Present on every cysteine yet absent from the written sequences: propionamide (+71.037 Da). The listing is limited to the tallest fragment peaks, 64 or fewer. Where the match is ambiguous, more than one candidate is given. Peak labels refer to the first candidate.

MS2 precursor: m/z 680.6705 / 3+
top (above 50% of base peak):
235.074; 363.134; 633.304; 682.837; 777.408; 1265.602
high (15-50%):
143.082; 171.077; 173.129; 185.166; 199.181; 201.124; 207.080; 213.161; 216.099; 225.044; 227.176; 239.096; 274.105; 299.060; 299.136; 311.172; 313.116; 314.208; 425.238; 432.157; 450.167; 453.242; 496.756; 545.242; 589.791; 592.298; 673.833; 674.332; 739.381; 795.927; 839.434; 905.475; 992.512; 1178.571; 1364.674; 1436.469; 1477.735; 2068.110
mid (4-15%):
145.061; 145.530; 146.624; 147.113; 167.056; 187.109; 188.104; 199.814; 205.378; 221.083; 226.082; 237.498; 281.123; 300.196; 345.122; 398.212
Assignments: {"147.113": "y1", "592.298": "y5", "777.408": "y7", "905.475": "y9", "453.242": "y9^2+", "992.512": "y10", "496.756": "y10^2+", "1178.571": "y12", "589.791": "y12^2+", "1265.602": "y13", "633.304": "y13^2+", "1364.674": "y14", "682.837": "y14^2+", "1477.735": "y15", "739.381": "y15^2+", "795.927": "y16^2+", "839.434": "y17^2+", "235.074": "b2", "363.134": "b3", "450.167": "b4", "673.833": "y14-H2O^2+", "674.332": "y14-NH3^2+", "171.077": "b2-CH4SO", "299.136": "b3-CH4SO", "345.122": "b3-H2O", "432.157": "b4-H2O", "545.242": "b5-H2O", "207.080": "a2", "145.061": "internal SG", "173.129": "internal SI-CO", "185.166": "internal IV-CO", "187.109": "internal VS", "188.104": "internal SQ-CO", "199.181": "internal II-CO", "201.124": "internal SI", "213.161": "internal IV", "216.099": "internal SQ", "227.176": "internal II", "274.105": "internal SGE", "314.208": "internal SII"}
Assignment: M[Oxidation]SQSIIVSGESGAGKTENTK
Posterior probability: 99%
Chemical formula: C82H142N24O34S
Theoretical neutral mass: 2038.9841 Da
Error: +2.7 ppm
Intensity explained: 80%
Bonds covered: 12 of 19
From protein: Unconventional myosin-VI (MYO6, Q9UM54)
Position in protein: 143-162
Taxon: Homo sapiens
Neutral mass: 2038.990 Da
Residues the ladder does not order: M1-S2, G9-E10, G12-A13, G14-K15, T16-T19

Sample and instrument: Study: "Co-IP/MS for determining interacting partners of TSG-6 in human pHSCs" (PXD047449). This one is from Homo sapiens. Sample conditions: material: primary hepatic stellate cells; treatment: vehicle (PBS); time: 2 h; extract: anti-His tag co-immunoprecipitation. The proteins underwent trypsin digestion. For these measurements the instrument was Orbitrap Fusion and fragmentation was done by HCD.